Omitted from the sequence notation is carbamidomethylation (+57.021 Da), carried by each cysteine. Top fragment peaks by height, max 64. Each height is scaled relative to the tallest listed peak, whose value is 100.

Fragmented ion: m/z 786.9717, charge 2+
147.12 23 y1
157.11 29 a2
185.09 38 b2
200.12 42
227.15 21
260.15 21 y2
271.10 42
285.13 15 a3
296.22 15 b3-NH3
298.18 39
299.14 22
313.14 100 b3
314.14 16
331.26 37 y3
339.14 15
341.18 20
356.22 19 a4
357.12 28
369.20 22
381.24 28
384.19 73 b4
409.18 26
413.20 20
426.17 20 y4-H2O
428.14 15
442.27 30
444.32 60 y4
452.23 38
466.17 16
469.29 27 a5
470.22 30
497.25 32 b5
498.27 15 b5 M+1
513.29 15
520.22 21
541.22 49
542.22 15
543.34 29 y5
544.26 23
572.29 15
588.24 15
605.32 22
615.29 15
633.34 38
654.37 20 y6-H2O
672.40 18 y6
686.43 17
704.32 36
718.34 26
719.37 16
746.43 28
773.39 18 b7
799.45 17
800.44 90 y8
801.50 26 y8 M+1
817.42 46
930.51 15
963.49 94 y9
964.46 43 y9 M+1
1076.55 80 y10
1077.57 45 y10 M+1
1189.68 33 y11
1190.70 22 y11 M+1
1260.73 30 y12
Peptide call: LAQALLYGAEVLAIK - 0.99
Molecular formula: C74H125N17O20
Calculated monoisotopic mass: 1571.9287 Da
Cleavages seen: 12 of 14
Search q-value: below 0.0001
Protein match: Threonine synthase (Tery_0140, Q11A39)
Precursor neutral mass: 1571.929 Da

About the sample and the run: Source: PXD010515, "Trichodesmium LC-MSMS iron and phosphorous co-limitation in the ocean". The sample analysed here came from Trichodesmium erythraeum IMS101. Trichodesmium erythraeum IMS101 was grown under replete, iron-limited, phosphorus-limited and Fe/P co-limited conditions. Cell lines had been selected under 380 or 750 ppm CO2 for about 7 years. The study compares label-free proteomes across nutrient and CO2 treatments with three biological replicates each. Proteins were subjected to digestion with trypsin. The measurements were made on Orbitrap Fusion. Fragment masses are of low resolution, good to about 0.5 m/z.